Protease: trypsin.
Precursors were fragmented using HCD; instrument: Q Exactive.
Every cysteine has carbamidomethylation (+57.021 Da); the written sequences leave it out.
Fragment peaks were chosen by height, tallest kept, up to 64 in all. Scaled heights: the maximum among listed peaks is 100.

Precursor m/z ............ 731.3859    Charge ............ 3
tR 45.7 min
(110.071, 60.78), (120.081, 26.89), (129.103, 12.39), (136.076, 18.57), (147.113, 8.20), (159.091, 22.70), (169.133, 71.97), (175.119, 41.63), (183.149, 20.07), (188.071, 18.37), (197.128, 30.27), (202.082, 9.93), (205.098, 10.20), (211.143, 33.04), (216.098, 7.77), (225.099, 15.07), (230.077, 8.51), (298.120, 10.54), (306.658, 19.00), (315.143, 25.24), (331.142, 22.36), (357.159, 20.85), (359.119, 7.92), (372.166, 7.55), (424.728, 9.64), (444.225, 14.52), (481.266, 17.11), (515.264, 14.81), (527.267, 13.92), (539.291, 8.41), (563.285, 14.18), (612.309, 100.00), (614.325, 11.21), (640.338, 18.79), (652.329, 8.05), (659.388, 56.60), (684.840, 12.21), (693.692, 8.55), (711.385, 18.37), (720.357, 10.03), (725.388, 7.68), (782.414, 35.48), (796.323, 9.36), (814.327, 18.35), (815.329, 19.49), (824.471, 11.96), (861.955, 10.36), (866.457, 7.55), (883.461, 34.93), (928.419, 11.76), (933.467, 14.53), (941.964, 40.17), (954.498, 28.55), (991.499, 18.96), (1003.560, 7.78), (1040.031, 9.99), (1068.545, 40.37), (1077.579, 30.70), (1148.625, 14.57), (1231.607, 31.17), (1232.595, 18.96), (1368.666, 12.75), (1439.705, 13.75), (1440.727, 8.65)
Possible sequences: {"IPVCGIIAHYNATGLPAGPDR": "fairly high, 90%"}
Chemical formula: C97H154N28O28S
Matched intensity: 63%
Backbone bonds with an ion: 17 of 20
Order not fixed by the main ion series: G18-D20
Ions assigned: y1 (175.12), y4 (444.23), y5 (515.26), y6 (612.31), y6^2 (306.66), y7 (725.39), y8 (782.41), y9 (883.46), y10 (954.50), y11 (1068.55), y12 (1231.61), y13 (1368.67), y13^2 (684.84), y14 (1439.71), y14^2 (720.36), y17^2 (861.96), y18^2 (941.96), y19^2 (991.50), y20^2 (1040.03), b2 (211.14), b5 (527.27), b8 (824.47), b9^2 (481.27), b17-17^2 (866.46), a2 (183.15), int(PV-28) (169.13), int(PV) (197.13), int(CGI) (331.14), int(PVC) (357.16), int(AHY) (372.17), immonium H (110.07), immonium Y (136.08)